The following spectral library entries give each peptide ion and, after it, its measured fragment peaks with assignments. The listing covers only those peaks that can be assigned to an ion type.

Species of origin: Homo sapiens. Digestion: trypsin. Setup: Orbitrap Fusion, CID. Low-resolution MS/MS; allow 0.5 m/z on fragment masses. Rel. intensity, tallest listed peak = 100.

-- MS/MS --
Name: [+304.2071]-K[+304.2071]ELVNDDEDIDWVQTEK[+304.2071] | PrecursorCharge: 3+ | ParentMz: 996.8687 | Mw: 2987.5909
1682.91 2 = y11 isotope
1681.89 3 = y11
1567.83 2 = y10 isotope
1566.86 4 = y10
1323.81 5 = y8 isotope
1322.83 8 = y8
1307.77 2 = b6
1269.96 16 = b16^2
1210.69 8 = y7 isotope
1209.69 16 = y7
1205.33 9 = b15^2
1154.87 31 = b14^2
1095.67 12 = y6 isotope
1094.68 20 = y6
1090.82 67 = b13^2
1078.77 5 = b4
1041.28 49 = b12^2
948.25 100 = b11^2
909.67 8 = y5 isotope
908.67 20 = y5
890.73 35 = b10^2
833.97 30 = b9^2
810.50 10 = y4 isotope
809.53 28 = y4
793.49 4 = y4-NH3 isotope
792.47 14 = y4-NH3
791.49 10 = y4-H2O
712.02 21 = b7^2
682.49 7 = y3 isotope
681.46 24 = y3
654.62 18 = b6^2
580.44 11 = y2
562.44 2 = y2-H2O
539.92 6 = b4^2
490.38 4 = b3^2
452.30 2 = y1 isotope
451.34 12 = y1
Probability: 99%

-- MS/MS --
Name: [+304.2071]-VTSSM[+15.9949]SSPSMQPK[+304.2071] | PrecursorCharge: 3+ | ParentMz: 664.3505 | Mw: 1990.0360
1001.48 15 = b7 isotope
1000.51 44 = b7
826.49 5 = b5
722.46 44 = b11^2
713.55 18 = b11-H2O^2
676.39 7 = y3
649.12 34 = b10-H2O^2
648.05 12 = y9-H2O^2
592.77 8 = b9^2
548.37 100 = y2
496.44 25 = y6^2
451.24 8 = y1
Probability: 99%